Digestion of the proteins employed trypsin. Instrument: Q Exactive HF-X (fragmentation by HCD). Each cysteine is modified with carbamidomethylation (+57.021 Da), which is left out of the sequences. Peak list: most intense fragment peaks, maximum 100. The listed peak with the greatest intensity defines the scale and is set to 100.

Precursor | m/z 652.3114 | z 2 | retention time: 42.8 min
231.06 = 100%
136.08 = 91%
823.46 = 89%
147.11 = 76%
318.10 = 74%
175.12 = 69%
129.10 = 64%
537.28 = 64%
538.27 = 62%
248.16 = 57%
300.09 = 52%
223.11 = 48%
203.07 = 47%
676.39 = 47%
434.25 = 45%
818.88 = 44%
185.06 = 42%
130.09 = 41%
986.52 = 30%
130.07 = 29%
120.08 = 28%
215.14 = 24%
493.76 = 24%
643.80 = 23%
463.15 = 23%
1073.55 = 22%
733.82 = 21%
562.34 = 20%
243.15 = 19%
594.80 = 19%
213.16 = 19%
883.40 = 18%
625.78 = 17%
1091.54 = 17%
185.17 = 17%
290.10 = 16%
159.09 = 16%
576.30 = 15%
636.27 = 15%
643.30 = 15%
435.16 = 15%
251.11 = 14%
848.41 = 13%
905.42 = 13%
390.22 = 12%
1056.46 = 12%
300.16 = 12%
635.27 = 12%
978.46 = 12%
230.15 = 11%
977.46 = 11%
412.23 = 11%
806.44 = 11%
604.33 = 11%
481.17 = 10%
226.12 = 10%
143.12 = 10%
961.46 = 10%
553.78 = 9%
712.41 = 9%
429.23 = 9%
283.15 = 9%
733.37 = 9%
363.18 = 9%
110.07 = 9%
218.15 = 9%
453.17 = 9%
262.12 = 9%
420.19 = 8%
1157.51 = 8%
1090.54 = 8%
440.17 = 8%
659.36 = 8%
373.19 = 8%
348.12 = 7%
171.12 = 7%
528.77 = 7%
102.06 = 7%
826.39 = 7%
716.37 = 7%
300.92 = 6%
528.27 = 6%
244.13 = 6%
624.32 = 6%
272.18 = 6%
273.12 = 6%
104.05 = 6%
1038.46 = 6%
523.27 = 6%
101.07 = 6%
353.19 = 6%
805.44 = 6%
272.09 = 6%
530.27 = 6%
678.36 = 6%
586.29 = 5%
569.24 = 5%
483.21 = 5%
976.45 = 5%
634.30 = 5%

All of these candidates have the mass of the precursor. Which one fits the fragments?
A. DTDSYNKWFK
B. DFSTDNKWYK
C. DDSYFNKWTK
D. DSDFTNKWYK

Choice C (DDSYFNKWTK). b and y ions with a match: 3 for A, 3 for B, 16 for C and 7 for D.

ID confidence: 0.99
Assignments: 147.11 (y1), 248.16 (y2), 434.25 (y3), 562.34 (y4), 676.39 (y5), 823.46 (y6), 412.23 (y6^2), 986.52 (y7), 493.76 (y7^2), 1073.55 (y8), 537.28 (y8^2), 594.80 (y9^2), 231.06 (b2), 318.10 (b3), 481.17 (b4), 1056.46 (b8), 1157.51 (b9), 129.10 (y1-18), 130.09 (y1-17), 230.15 (y2-18), 659.36 (y5-17), 805.44 (y6-18), 806.44 (y6-17), 528.27 (y8-18^2), 528.77 (y8-17^2), 586.29 (y9-17^2), 300.09 (b3-18), 463.15 (b4-18), 203.07 (a2), 290.10 (a3), 453.17 (a4), 643.30 (p-18^2), 643.80 (p-17^2), 223.11 (internal SY-28), 243.15 (internal NK), 251.11 (internal SY), 262.12 (internal FN), 390.22 (internal FNK), 429.23 (internal NKW), 576.30 (internal FNKW), 120.08 (F immonium), 136.08 (Y immonium), 159.09 (W immonium)